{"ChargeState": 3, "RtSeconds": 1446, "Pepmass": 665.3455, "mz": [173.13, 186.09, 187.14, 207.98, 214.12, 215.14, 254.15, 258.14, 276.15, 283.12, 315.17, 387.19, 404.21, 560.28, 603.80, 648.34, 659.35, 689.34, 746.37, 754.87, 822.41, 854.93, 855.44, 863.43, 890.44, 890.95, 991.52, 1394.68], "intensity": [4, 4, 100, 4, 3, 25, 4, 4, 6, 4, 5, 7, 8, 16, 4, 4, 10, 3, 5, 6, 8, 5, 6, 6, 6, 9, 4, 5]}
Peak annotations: a2 = 187.14 | b2 = 215.14 | y2-H2O = 258.14 | y2 = 276.15 | SLN internal = 315.17 | y3-NH3 = 387.19 | y3 = 404.21 | y10++ = 603.80 | y5 = 648.34 | prec-H2O+++ = 659.35 | y12-NH3++ = 689.34 | y13-NH3++ = 746.37 | y13++ = 754.87 | y15++ = 854.93 | y15++ isotope = 855.44 | y7 = 863.43 | y16++ = 890.44 | y16++ isotope = 890.95 | y8 = 991.52 | y12 = 1394.68
First choice: TLASLNSTNTKNTMIQEK 0.99
Formula: C82H144N24O31S
Monoisotopic mass: 1993.0150 Da
Precursor error: -0.2 ppm
Intensity explained: 83%
Cleavages seen: 10 of 17
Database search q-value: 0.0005
Measured neutral mass: 1993.015 Da
Order not fixed by the main ion series: T1-L2, S4-L5, S7-T8, N9-T10, N12-T13, M14-I15, E17-K18

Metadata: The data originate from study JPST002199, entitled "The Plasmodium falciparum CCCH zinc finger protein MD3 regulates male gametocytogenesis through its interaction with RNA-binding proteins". Experimental condition: organism: Plasmodium falciparum. The digest was prepared with trypsin. For these spectra the fragmentation method was HCD.